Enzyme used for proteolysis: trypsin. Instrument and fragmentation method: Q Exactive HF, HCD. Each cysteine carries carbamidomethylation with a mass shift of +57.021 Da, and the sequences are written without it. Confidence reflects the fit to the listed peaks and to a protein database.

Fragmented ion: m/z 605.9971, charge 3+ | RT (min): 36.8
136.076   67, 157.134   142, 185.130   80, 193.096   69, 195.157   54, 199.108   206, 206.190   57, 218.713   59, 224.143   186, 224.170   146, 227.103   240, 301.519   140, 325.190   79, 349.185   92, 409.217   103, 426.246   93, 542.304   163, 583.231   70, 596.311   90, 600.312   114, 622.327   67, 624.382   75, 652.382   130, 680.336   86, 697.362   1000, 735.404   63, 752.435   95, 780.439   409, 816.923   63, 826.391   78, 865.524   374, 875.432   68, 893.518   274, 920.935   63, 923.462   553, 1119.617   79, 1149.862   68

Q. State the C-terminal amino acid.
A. That is arginine (R).

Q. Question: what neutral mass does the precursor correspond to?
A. By the relation M = (m/z − 1.00728) × 3, M is 1814.969 Da.

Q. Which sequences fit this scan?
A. ALDRPVQLPEPSSPGPR, probability 99%

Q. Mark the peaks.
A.
* 157.134 = a2
* 185.130 = b2
* 199.108 = int(PE-CO)
* 227.103 = int(PE)
* 325.190 = int(PVQ)
* 349.185 = y7^2+
* 409.217 = y4-NH3
* 426.246 = y4
* 600.312 = y6
* 624.382 = a6
* 652.382 = b6
* 680.336 = y7-NH3
* 697.362 = y7
* 780.439 = b7
* 865.524 = a8
* 893.518 = b8
* 923.462 = y9
* 1119.617 = b10

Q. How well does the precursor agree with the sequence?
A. Against the calculated m/z of 605.9952, the error is +3.1 ppm.

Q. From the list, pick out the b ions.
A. b2, b6, b7, b8 and b10.

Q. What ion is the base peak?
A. What appears at m/z 697.362 is y7, namely the last 7 residues (PSSPGPR), charge 1+.

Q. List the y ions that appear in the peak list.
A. y4, y6, y7 and y9.